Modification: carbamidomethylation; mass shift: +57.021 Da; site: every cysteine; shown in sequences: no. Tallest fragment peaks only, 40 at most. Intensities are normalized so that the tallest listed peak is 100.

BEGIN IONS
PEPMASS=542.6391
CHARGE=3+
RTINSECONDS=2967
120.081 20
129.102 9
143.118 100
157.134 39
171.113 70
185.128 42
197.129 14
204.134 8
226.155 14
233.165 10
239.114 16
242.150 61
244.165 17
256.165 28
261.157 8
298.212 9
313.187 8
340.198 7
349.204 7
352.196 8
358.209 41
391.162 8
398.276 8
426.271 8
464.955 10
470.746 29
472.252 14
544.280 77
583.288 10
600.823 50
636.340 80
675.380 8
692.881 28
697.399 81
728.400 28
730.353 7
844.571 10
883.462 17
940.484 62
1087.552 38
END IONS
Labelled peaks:
- 143.12: a2
- 697.40: y7
- 636.34: y13(2+)
- 544.28: y11(2+)
- 171.11: b2
- 940.48: y10
- 242.15: b3
- 600.82: y12(2+)
- 185.13: internal LA
- 358.21: y4
- 157.13: internal LA-CO
- 1087.55: y11
- 470.75: y10(2+)
- 692.88: y14(2+)
- 256.17: internal ALA
- 728.40: y15(2+)
- 120.08: F immonium
- 883.46: y9
- 472.25: y5
- 226.16: internal PK
- 129.10: y1-H2O
- 298.21: internal LAL
- 391.16: internal FGGE
- 426.27: b5
- 204.13: y2
- 261.16: y3
- 398.28: a5
- 349.20: y7(2+)
- 340.20: y4-H2O
Top hit: GLALALFGGEPKNPGGK
Probability correct: 99%
Not ruled out: nothing close
Error: +1.1 ppm | Cleavages seen: 12 of 16 | Source protein: DNA replication licensing factor MCM2 (MCM2, P49736) | Species: Homo sapiens

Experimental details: The sample is from Homo sapiens. Proteolytic enzyme: trypsin. The peptide ions were fragmented by HCD.